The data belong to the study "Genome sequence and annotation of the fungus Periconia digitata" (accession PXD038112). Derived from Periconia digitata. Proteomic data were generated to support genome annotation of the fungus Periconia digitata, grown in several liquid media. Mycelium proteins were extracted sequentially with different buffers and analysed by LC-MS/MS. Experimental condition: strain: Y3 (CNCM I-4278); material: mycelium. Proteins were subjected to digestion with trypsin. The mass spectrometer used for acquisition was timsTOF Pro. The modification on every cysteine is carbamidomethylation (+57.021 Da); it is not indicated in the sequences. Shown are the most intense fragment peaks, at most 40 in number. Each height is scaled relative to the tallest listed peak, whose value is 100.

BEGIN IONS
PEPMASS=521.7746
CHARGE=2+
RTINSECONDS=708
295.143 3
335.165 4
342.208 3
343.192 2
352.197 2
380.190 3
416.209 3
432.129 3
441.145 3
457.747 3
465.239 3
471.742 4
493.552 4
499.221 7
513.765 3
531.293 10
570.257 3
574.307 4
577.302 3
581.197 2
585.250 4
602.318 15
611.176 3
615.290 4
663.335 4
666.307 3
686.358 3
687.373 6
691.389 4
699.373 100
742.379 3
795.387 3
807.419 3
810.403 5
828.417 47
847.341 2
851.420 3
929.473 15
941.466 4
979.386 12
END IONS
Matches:
1. LTEPAQVER: 0.99
Modified residues: none; Calculated monoisotopic mass: 1041.5455 Da; Mass error: -10.4 ppm; Matched intensity: 63%; From protein: AP-1 complex subunit gamma (PDIGIT_LOCUS6159, A0A9W4XIQ8); Position in protein: 544-552; Organism: Periconia digitata; Observed mass: 1041.535 Da; Order not shown by the fragments: Q6-R9
Identified fragments: 465.239 y8++; 531.293 y4; 602.318 y5; 699.373 y6; 810.403 y7-H2O; 828.417 y7; 851.420 b8-NH3; 929.473 y8